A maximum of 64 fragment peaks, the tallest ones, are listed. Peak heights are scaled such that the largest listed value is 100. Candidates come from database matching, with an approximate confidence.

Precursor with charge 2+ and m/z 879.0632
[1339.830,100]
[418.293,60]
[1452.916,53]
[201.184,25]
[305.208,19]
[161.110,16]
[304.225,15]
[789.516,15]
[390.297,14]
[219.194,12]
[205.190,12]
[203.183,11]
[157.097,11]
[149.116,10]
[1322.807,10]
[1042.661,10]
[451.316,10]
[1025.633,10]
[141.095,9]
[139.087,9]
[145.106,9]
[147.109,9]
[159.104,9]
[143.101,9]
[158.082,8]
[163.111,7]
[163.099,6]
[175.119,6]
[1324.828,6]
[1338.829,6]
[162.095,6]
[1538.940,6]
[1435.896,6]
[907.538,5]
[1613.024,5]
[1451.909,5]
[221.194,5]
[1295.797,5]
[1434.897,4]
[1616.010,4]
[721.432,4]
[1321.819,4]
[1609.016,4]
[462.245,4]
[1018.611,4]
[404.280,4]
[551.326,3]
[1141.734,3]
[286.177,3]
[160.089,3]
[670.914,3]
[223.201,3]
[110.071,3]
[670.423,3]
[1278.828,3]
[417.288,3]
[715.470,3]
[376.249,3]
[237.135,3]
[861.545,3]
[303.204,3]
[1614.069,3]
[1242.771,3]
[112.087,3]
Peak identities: {"112.087": "imm. R-NH3", "390.297": "a1", "418.293": "b1", "451.316": "y1", "551.326": "PTVPR internal", "670.423": "y9++", "715.470": "b4", "789.516": "y4", "1025.633": "y6-NH3", "1042.661": "y6", "1141.734": "y7", "1242.771": "y8", "1321.819": "y9-H2O", "1322.807": "y9-NH3", "1339.830": "y9"}
Likeliest peptide: [iTRAQ8plex]-LPTVPRPQLK[iTRAQ8plex]
Reliability: 99%
Runners-up: none found
Chemical formula: C67[13C]14H141N21[15N]2O19
Precursor mass error: -3.8 ppm
Share of listed intensity explained: 40%
From protein: Ribosomal protein (PTTT1_LOCUS25626, A0A8J9X2Z5)
Position in protein: 66-75
Measured neutral mass: 1756.112 Da

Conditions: The sample comes from Phaeodactylum tricornutum. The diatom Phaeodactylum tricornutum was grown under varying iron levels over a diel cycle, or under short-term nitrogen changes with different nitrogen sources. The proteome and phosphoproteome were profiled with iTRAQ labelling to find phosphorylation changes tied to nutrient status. Trypsin digestion, iTRAQ 8-plex labelling, fractionation, IMAC phosphopeptide enrichment for phospho runs, LC-MS/MS on LTQ Orbitrap Velos or Velos Pro. Proteolysis was carried out with trypsin. The mass spectrometer was LTQ Orbitrap Velos.